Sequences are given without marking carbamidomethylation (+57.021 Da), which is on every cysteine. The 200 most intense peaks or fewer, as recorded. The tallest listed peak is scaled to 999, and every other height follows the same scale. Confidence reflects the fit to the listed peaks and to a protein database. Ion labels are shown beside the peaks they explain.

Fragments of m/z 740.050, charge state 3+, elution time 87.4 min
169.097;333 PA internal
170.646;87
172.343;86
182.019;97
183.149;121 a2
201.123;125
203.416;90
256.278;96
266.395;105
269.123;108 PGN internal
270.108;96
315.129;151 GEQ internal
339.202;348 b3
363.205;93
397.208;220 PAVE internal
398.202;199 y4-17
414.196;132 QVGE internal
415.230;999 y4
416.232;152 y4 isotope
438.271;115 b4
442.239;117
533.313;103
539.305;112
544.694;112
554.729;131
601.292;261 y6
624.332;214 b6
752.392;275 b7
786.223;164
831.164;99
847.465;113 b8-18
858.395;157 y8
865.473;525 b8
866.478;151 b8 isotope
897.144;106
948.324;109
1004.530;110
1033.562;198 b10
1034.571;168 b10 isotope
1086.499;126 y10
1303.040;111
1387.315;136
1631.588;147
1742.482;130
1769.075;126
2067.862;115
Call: PIQVGEQLPAVEVQEGEPGNK
Estimated probability: 0.99
Formula: C96H156N26O34; Monoisotopic mass: 2217.1277 Da; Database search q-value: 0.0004; Source protein: Peroxiredoxin-5 (PRDX5, G0T336); Taxon: Sparus aurata; Observed mass: 2217.128 Da; Specificity: one end was not made by the enzyme

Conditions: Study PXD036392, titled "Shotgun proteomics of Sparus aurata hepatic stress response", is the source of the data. Sampled organism(s): Sparus aurata. Sample conditions: material: liver; trial: hypoxia; time: 48 h. Protein digestion was performed with trypsin. Mass spectrometer: Q Exactive.